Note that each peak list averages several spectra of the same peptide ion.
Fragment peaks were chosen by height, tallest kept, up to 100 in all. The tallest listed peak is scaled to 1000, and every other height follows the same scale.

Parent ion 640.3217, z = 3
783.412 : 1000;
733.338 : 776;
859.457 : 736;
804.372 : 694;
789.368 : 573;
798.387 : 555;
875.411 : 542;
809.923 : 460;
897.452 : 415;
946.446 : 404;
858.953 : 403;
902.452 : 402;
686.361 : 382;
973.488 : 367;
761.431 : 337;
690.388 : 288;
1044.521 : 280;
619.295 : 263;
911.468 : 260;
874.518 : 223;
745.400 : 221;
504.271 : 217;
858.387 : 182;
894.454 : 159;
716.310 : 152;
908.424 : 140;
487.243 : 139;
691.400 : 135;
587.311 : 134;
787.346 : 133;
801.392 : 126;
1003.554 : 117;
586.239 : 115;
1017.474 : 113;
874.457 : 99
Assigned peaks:
733.34 y6
804.37 y7
789.37 b7
875.41 y8
946.45 y9
902.45 b8
973.49 b9
1044.52 b10
619.30 y5
504.27 y4
858.39 y8-NH3
716.31 y6-NH3
487.24 y4-NH3
587.31 b5
787.35 y7-NH3
1017.47 y10
874.46 a8
Top hit: FPTLQSDIAAAANDSLER
P(correct): 0.99
Next best: none
Elemental formula: C82H131N23O30
Residues whose order the peaks leave open: F1-Q5, S6-D7, S15-R18

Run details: Sample: Zea mays. Frag. method: CID.